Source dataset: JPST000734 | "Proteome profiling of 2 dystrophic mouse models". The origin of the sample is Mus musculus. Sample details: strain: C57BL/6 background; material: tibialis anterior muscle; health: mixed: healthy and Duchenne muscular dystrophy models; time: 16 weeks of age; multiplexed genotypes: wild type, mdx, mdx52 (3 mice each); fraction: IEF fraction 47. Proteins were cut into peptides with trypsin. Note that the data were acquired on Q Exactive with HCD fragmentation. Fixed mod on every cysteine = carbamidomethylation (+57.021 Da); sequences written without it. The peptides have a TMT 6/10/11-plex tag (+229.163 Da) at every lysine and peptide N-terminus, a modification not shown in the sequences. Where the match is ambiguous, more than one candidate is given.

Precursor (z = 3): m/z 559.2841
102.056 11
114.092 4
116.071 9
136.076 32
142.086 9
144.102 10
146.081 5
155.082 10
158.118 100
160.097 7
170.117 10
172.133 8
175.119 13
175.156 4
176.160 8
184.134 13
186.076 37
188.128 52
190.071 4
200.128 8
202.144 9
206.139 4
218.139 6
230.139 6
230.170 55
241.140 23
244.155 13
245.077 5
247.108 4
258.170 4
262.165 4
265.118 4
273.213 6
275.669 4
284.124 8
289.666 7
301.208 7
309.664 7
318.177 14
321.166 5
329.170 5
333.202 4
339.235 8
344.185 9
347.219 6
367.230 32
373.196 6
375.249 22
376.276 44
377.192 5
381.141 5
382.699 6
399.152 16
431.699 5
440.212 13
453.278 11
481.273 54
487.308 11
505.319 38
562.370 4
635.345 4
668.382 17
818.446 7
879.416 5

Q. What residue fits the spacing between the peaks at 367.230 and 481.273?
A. The match is asparagine (N): gap 114.043, residue mass 114.043.

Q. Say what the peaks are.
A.
376.276 y1 +K
505.319 y2 +E
668.382 y3 +Y
367.230 b1 +H
481.273 b2 +N
241.140 b2(2+)
289.666 b3(2+) +P
635.345 b4 +G
318.177 b4(2+)
382.699 b5(2+) +E
879.416 b6 +D
440.212 b6(2+)
487.308 y2-H2O
244.155 y2-H2O(2+)
309.664 b4-NH3(2+)
431.699 b6-NH3(2+)
339.235 a1
453.278 a2
284.124 internal PGE
399.152 internal PGED
102.056 imm E
136.076 imm Y
230.170 whole tag

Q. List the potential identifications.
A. HNPGEDEYEK, 0.99

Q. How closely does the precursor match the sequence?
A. A theoretical m/z of 559.2824 puts the error at +3.0 ppm.

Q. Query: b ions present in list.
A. b1, b2, b3, b4, b5 and b6.